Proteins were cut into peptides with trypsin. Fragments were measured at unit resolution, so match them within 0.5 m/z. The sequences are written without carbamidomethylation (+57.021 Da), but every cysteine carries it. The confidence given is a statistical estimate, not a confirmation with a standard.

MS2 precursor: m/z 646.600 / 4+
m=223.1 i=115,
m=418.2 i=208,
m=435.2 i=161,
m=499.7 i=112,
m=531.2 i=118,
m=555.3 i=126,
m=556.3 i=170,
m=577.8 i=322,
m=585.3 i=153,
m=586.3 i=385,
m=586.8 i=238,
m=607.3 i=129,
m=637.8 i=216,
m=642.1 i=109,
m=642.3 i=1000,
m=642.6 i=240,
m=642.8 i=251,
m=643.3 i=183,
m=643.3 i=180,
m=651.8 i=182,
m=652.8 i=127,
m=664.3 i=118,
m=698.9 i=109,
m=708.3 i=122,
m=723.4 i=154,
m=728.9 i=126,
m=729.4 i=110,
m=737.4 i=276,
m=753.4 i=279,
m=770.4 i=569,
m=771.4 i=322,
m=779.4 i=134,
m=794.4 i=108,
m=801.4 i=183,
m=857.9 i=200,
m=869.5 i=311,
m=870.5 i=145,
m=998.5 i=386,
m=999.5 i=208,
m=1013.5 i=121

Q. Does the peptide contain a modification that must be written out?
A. No reportable modification.

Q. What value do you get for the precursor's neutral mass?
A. 2582.371 Da, which is the difference m/z − 1.00728 multiplied by 4.

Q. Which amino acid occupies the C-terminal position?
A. Lysine [K].

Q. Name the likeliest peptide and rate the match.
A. EIKNGRLAMSAMLGLEVQSHITGK 0.99

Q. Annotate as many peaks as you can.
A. 418.2 [y4], 435.2 [y8++ or b12+++], 499.7 [y9++], 555.3 [y5], 556.3 [y10++], 586.3 [b11++], 642.3 [y6], 651.8 [b12++], 708.3 [b13++], 737.4 [b14++], 753.4 [y7-NH3], 770.4 [y7], 771.4 [y7 13C], 794.4 [b7-NH3 or b22+++], 857.9 [b16++], 869.5 [y8], 870.5 [y8 13C], 998.5 [y9], 999.5 [y9 13C], 1013.5 [b9]

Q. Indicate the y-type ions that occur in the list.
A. y4, y5, y6, y7, y8, y9 and y10.

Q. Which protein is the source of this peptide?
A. Chloroplast light-harvesting complex I protein (Lhca5, A8HPC6), residues 136 to 159.

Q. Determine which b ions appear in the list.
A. b9, b11, b12, b13, b14 and b16.

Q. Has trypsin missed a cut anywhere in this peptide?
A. Missed sites: 2, after K3 and R6.